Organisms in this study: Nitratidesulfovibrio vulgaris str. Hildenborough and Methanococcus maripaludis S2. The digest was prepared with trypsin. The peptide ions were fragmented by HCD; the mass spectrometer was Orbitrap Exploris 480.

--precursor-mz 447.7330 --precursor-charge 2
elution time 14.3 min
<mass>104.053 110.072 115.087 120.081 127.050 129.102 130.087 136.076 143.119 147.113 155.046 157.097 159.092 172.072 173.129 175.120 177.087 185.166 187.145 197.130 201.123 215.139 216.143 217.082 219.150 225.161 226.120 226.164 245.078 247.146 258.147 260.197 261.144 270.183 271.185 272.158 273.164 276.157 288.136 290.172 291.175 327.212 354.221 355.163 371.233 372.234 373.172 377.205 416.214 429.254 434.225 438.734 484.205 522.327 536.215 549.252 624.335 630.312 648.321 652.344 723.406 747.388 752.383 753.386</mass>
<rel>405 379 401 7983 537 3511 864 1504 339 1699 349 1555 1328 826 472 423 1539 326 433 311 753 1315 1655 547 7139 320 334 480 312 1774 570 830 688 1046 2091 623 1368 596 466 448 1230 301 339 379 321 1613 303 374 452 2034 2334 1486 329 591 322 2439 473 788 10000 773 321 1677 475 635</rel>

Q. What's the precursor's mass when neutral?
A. First m/z − 1.00728, then × 2: 893.451 Da.

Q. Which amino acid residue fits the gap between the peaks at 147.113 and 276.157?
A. That is a gap of 129.044, so it matches glutamate (E) (residue mass 129.043).

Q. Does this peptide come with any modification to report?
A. The answer is no.

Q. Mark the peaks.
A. 147.113 [y1 +K] | 276.157 [y2 +E] | 377.205 [y3 +T] | 434.225 [y4 +G] | 549.252 [y5 +D] | 648.321 [y6 +V] | 747.388 [y7 +V] | 247.146 [b2 +FV] | 129.102 [y1-H2O] | 130.087 [y1-NH3] | 258.147 [y2-H2O] | 416.214 [y4-H2O] | 630.312 [y6-H2O] | 219.150 [a2] | 438.734 [p-H2O++] | 373.172 [internal VDGT] | 120.081 [immonium F]

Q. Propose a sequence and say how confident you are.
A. FVVDGTEK
Assignment confidence: 0.99

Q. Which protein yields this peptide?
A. DNA primase DnaG (dnaG, Q6LXR3, Methanococcus maripaludis), residues 364 to 371.